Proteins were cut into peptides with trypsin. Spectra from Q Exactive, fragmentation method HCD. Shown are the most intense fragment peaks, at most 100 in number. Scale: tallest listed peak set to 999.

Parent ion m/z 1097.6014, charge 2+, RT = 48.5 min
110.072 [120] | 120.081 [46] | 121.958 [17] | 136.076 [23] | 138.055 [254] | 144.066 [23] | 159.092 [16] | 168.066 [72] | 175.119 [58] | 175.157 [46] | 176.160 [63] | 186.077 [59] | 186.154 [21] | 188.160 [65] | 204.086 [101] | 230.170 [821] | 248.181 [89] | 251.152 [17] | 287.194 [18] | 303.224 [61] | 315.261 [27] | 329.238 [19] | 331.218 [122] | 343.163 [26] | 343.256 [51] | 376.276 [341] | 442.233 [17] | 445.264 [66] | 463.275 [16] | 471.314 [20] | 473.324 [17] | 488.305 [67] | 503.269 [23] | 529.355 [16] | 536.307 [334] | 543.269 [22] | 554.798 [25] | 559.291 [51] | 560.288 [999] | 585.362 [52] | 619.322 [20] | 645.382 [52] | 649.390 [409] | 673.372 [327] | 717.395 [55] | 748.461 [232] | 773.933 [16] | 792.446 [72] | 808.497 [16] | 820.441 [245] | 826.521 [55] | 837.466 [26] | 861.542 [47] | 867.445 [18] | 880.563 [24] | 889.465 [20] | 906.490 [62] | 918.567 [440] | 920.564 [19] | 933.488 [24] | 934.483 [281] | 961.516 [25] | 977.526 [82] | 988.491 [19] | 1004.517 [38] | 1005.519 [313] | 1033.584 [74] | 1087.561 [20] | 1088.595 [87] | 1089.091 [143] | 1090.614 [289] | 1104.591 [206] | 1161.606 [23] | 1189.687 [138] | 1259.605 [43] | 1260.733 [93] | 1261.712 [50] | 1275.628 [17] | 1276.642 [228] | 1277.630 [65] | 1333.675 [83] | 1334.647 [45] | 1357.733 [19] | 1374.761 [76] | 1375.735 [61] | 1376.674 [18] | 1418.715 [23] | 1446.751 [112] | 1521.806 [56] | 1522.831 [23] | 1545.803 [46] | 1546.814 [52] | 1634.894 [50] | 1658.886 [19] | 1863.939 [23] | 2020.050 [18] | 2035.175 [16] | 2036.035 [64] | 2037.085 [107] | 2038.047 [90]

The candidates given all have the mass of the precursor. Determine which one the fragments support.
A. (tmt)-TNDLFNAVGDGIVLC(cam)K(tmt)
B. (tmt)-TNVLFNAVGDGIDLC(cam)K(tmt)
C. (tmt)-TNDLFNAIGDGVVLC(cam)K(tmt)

Answer: A

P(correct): 0.99
Fragment assignments: 120.081 [imm. F] | 230.170 [intact tag] | 303.224 [a1] | 331.218 [b1] | 343.163 [internal NDL] | 376.276 [y1] | 445.264 [b2] | 536.307 [y2] | 543.269 [b3-NH3] | 560.288 [b3] | 645.382 [a4] | 649.390 [y3] | 673.372 [b4] | 748.461 [y4] | 792.446 [a5] | 820.441 [b5] | 861.542 [y5] | 906.490 [a6] | 918.567 [y6] | 934.483 [b6] | 977.526 [a7] | 988.491 [b7-NH3] | 1005.519 [b7] | 1033.584 [y7] | 1087.561 [b8-NH3] | 1088.595 [precursor-H2O++] | 1089.091 [precursor-NH3++] | 1090.614 [y8] | 1104.591 [b8] | 1161.606 [b9] | 1189.687 [y9] | 1259.605 [b10-NH3] | 1260.733 [y10] | 1276.642 [b10] | 1333.675 [b11] | 1357.733 [y11-NH3] | 1374.761 [y11] | 1446.751 [b12] | 1545.803 [b13] | 1546.814 [b13 M+1] | 1634.894 [y13] | 1658.886 [b14]